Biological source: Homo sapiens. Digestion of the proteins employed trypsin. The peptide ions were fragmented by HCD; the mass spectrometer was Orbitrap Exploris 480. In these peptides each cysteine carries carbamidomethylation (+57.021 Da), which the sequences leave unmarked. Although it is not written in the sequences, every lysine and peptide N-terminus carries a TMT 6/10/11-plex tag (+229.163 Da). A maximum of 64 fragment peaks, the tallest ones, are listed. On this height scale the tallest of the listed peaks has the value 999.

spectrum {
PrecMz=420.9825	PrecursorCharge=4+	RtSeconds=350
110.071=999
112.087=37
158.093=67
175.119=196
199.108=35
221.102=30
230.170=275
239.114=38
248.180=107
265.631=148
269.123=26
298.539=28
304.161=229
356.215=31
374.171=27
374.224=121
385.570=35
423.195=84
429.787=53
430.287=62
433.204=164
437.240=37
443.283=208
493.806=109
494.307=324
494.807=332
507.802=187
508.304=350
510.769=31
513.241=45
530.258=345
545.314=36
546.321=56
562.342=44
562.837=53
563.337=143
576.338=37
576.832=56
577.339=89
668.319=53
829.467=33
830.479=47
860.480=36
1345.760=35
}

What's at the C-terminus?
The residue is arginine (R).

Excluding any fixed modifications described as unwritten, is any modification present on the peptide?
Modifications to report: none.

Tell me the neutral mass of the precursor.
Neutral mass = 4 × (m/z − 1.00728) = 1679.901 Da.

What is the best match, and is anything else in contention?
GSPGKEHPEER
How sure: 0.99

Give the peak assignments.
immonium H (110.071), immonium R-NH3 (112.087), y1-NH3 (158.093), y1 (175.119), intact tag (230.170), y4++ (265.631), y2 (304.161), b2-H2O (356.215), b2 (374.224), y3 (433.204), b5++ (443.283), b6++ (507.802), y4 (530.258), b7++ (576.338)

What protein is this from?
Seizure 6-like protein (SEZ6L, Q9BYH1), residues 55 to 65.